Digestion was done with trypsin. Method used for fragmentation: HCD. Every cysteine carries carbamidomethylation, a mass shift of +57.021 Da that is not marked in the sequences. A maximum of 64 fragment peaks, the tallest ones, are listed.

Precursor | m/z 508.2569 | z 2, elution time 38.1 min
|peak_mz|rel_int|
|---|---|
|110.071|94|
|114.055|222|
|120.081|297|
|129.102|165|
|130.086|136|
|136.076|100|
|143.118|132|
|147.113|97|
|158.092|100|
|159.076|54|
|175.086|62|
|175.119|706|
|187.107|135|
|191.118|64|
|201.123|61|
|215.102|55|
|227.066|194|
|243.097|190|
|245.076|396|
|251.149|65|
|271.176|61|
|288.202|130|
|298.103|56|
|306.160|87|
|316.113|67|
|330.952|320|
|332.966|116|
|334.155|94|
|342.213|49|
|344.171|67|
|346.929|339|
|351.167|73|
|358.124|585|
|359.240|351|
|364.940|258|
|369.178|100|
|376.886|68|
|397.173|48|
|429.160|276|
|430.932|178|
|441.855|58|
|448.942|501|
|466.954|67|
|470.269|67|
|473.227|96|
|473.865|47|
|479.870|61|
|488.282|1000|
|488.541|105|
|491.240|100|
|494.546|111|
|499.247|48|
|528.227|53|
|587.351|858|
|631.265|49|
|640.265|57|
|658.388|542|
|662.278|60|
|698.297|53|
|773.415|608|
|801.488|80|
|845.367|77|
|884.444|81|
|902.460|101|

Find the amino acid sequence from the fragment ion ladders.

For precursor m/z 508.2569 and charge 2+: neutral mass 1014.499 Da.

y-ion series, C-terminus onward, starting at 19.018 (water plus a proton):
y1 175.119: +156.101 = R
y2 288.202: +113.083 = L/I
y3 359.240: +71.038 = A
y4 488.282: +129.042 = E
y5 587.351: +99.069 = V
y6 658.388: +71.037 = A
y7 773.415: +115.027 = D
y8 902.460: +129.045 = E
Spacing between the final y ion and MH+: 113.05 = A with the terminal +42.01

b series from the N-terminal end, starting value H+ (1.007):
b1 114.055: +113.048 = A with the terminal +42.01
b2 243.097: +129.042 = E
b3 358.124: +115.027 = D
b4 429.160: +71.036 = A
b5 528.227: +99.067 = V

The peptide matched here is [Acetyl]-AEDAVEAIR; its mass is calculated as 1014.498 Da. Caveat: nothing in these steps tells L from I.

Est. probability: 99%
Marked peaks: 175.119 is y1 +R, 288.202 is y2 +I, 359.240 is y3 +A, 488.282 is y4 +E, 587.351 is y5 +V, 658.388 is y6 +A, 773.415 is y7 +D, 902.460 is y8 +E, 114.055 is b1 +[Acetyl]-A, 243.097 is b2 +E, 358.124 is b3 +D, 429.160 is b4 +A, 528.227 is b5 +V, 158.092 is y1-17, 271.176 is y2-17, 342.213 is y3-17, 470.269 is y4-18, 884.444 is y8-18, 215.102 is a2, 499.247 is parent-18^2, 227.066 is int. ED-18, 245.076 is int. ED, 298.103 is int. EDA-18, 316.113 is int. EDA